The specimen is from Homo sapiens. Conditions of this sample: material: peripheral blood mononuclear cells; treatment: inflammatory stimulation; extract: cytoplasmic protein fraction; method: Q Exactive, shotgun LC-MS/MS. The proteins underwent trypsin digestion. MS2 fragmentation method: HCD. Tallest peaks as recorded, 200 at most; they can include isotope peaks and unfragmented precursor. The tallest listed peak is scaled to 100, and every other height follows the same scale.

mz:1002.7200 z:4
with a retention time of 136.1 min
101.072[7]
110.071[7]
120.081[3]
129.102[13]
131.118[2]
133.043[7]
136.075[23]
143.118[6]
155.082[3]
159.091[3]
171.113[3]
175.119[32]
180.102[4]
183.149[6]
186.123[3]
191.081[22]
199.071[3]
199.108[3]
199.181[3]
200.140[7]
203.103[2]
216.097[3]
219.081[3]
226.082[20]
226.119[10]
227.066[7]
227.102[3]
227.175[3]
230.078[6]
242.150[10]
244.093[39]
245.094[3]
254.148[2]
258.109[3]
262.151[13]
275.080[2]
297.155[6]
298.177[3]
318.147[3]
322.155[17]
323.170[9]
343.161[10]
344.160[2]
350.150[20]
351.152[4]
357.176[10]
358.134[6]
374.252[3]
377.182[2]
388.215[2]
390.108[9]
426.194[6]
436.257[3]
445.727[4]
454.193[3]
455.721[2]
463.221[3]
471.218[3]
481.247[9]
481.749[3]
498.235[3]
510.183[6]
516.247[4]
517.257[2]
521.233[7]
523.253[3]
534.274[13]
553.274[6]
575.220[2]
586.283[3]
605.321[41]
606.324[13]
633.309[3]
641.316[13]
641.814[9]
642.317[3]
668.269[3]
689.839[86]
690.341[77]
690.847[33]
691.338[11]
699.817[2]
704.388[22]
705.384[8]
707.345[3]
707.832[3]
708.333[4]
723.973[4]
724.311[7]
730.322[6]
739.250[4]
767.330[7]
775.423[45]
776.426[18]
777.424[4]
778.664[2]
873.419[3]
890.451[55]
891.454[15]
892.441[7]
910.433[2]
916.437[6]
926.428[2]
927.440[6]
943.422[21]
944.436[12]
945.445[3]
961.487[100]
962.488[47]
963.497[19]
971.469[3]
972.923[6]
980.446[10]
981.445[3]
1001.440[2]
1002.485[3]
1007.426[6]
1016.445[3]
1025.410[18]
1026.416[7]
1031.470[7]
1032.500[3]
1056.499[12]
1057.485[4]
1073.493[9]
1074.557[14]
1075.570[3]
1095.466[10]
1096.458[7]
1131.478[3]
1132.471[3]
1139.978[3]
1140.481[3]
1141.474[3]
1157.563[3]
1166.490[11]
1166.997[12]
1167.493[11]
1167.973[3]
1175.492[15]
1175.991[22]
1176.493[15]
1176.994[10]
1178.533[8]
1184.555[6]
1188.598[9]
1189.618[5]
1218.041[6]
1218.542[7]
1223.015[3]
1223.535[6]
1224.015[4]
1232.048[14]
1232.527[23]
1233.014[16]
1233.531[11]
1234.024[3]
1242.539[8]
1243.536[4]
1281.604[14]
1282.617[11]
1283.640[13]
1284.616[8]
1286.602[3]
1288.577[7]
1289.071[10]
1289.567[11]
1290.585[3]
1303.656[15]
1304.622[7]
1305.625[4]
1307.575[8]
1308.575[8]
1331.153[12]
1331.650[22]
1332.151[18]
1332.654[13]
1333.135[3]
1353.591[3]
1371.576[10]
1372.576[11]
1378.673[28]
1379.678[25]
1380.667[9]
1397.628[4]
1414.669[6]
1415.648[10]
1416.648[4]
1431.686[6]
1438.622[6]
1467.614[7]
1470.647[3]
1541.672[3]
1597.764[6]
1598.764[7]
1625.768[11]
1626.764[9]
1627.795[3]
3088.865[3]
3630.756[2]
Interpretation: YWC[+57.0215]NDGKTPGAVNAC[+57.0215]HLSC[+57.0215]SALLQDNIADAVAC[+57.0215]AKR isolated at M+1 (leaning) or YWC[+57.0215]NDGKTPGAVNAC[+57.0215]HLSC[+57.0215]SALLQDN[+0.9840]IADAVAC[+57.0215]AKR (doubtful)
From protein: Lysozyme C (LYZ, P61626) | Location: 81-116
Fragment matches for the leading candidate: y1 at 175.119, y3 at 374.252, y4 at 534.274, y5 at 605.321, y6 at 704.388, y7 at 775.423, y7^2 at 388.215, y8 at 890.451, y8^2 at 445.727, y9 at 961.487, y9^2 at 481.247, y10 at 1074.557, y11 at 1188.598, y12 at 1303.656, y13 at 1431.686, y26^2 at 1414.669, b2 at 350.150, b3 at 510.183, b5 at 739.250, b8 at 1025.410, b17^2 at 972.923, b18^2 at 1016.445, b20^2 at 1139.978, b21^2 at 1175.492, b22^2 at 1232.048, b23^2 at 1288.577, y4-17 at 517.257, y8-17 at 873.419, y12-17 at 1286.602, y13-18^2 at 707.345, y13-17^2 at 707.832, y30-17^2 at 1597.764, y31-18^2 at 1625.768, b11-18 at 1232.527, b18-18^2 at 1007.426, b20-17^2 at 1131.478, b21-18^2 at 1166.490, b22-18^2 at 1223.015, b22-17^2 at 1223.535, a2 at 322.155, int(AV-28) at 143.118, int(PG) at 155.082, int(AV) at 171.113, int(GK) at 186.123, int(TP) at 199.108, int(LL-28) at 199.181, int(AK) at 200.140, int(QD-28) at 216.097, int(PGA) at 226.119, int(LL) at 227.175, int(ND) at 230.078, int(LQ) at 242.150, int(QD) at 244.093, int(ADA) at 258.109, int(C[+57.0215]N) at 275.080, int(DNI) at 343.161, int(LQD) at 357.176, int(QDN) at 358.134, int(C[+57.0215]ND) at 390.108, int(LQDN) at 471.218, imm(Q) at 101.072, imm(H) at 110.071, imm(C(cam)) at 133.043, imm(Y) at 136.075, imm(W) at 159.091, int(QD)+i at 245.094, b2+i at 351.152, y9^2+i at 481.749, y5+i at 606.324, y13-17^2+i at 708.333, y7+i at 776.426, y7+2i at 777.424, y8+i at 891.454, y9+i at 962.488, y9+2i at 963.497, b8+i at 1026.416, y10+i at 1075.570, b20^2+i at 1140.481, b21-18^2+i at 1166.997, b21-18^2+2i at 1167.493, b21^2+i at 1175.991, b21^2+2i at 1176.493, b21^2+3i at 1176.994, b11-18+i at 1233.531, b23^2+i at 1289.071, b23^2+2i at 1289.567